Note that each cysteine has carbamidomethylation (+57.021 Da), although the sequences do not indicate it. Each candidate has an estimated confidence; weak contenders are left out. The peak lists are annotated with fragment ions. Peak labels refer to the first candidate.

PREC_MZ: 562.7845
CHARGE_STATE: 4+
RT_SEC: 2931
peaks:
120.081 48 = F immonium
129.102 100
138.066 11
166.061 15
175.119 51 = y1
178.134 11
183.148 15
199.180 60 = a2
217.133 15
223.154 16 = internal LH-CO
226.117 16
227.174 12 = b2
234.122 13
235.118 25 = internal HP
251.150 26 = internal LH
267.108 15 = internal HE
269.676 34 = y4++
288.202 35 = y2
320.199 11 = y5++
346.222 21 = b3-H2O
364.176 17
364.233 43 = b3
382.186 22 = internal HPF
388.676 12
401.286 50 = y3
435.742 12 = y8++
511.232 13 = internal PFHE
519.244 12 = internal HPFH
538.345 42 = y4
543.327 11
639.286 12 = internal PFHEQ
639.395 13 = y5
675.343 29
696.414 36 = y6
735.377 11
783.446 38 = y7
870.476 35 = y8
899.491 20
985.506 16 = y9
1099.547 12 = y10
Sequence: LLHPFHEQFNDSSGTHILR, probability 99%
Mods: none
Elemental formula: C101H150N30O29
Calculated monoisotopic mass: 2247.1185 Da
Share of listed intensity explained: 71%
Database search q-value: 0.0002
Taxon: Mus musculus
Order taken from the database: P4-F9

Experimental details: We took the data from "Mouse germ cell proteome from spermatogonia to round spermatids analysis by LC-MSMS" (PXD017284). The sample was taken from Mus musculus. The sample: material: male germ cells; fraction: fraction 4. Proteolytic enzyme: trypsin. For these measurements the instrument was Q Exactive HF and fragmentation was done by HCD.